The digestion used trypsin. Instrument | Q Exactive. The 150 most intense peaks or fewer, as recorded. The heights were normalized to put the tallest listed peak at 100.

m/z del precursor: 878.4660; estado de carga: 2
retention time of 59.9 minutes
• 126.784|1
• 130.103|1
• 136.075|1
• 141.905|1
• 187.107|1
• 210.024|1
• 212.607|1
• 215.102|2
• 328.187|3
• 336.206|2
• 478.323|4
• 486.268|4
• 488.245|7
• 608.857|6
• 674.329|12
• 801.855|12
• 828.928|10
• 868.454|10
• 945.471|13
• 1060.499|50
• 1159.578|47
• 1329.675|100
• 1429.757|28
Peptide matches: {"DVIVGLVDTGIWPESR": "near certain, 99%"}
Modified residues: none; Formula: C79H126N20O25; Theoretical neutral mass: 1754.9203 Da; Mass error: -1.6 ppm; Backbone bonds with an ion: 8 of 15; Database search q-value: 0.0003; Residues whose order the peaks leave open: D1-V2, G5-L6, T9-I11, P13-R16
Labelled peaks: 187.11: a2; 215.10: b2; 328.19: b3; 488.25: y4; 674.33: y5; 945.47: y8; 1060.50: y9; 1159.58: y10; 1329.68: y12